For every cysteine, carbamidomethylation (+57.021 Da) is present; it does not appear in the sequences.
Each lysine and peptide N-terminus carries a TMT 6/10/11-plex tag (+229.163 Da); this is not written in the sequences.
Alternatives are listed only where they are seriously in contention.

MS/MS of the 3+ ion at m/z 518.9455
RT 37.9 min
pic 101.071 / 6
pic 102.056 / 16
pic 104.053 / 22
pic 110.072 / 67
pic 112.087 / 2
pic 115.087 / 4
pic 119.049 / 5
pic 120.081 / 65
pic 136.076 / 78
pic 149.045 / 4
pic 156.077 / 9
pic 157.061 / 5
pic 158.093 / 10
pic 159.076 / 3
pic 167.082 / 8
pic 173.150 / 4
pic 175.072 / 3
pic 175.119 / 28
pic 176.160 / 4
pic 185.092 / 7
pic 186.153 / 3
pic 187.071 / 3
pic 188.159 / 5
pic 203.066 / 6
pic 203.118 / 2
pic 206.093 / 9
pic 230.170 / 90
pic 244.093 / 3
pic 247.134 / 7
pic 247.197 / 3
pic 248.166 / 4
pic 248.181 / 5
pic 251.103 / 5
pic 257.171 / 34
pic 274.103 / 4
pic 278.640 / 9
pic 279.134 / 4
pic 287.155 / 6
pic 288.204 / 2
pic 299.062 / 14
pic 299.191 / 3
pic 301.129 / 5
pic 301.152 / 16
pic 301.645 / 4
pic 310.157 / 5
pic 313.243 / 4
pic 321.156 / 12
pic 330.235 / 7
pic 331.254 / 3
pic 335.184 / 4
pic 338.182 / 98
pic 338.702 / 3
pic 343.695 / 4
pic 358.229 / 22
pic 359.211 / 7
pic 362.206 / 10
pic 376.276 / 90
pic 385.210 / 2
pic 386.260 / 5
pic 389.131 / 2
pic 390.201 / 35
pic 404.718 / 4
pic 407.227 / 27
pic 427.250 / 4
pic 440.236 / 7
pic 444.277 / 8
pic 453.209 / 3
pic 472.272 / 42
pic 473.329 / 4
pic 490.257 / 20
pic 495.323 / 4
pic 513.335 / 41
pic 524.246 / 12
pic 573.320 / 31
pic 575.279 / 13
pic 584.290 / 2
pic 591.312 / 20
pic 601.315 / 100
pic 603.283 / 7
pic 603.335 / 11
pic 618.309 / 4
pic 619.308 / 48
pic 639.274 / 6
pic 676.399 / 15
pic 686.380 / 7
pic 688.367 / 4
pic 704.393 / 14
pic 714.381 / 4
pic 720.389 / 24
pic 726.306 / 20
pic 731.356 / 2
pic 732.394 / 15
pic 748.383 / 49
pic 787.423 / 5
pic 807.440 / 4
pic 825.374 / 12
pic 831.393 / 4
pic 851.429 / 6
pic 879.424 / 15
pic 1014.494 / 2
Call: QNEFMYHK
Match confidence: near certain, 99%
Lower-ranked matches: none close
Modifications: only the fixed ones | Molecular formula: C65[13C]8H109N15[15N]2O18S | Theoretical neutral mass: 1553.8066 Da | Intensity explained: 56% | Cleavages seen: 7 of 7 | Protein match: Histone-lysine N-methyltransferase Smyd1 (Smyd1, P97443) | Protein positions: 453-460 | Protein's organism: Mus musculus | Observed mass: 1553.815 Da
Annotated peaks:
* 376.276 = y1
* 513.335 = y2
* 257.171 = y2^2+
* 676.399 = y3
* 338.702 = y3^2+
* 807.440 = y4
* 358.229 = b1
* 472.272 = b2
* 601.315 = b3
* 748.383 = b4
* 879.424 = b5
* 495.323 = y2-H2O
* 584.290 = b3-NH3
* 731.356 = b4-NH3
* 330.235 = a1
* 444.277 = a2
* 573.320 = a3
* 720.389 = a4
* 851.429 = a5
* 244.093 = internal NE
* 301.129 = internal YH
* 101.071 = imm. Q
* 102.056 = imm. E
* 104.053 = imm. M
* 110.072 = imm. H
* 120.081 = imm. F
* 136.076 = imm. Y
* 230.170 = tag ion

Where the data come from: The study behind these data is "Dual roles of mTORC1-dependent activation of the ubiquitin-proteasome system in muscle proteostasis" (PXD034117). The sample was sourced from Mus musculus. The sample: material: skeletal muscle. The digesting enzyme was trypsin. Mass spectrometer used: Q Exactive HF.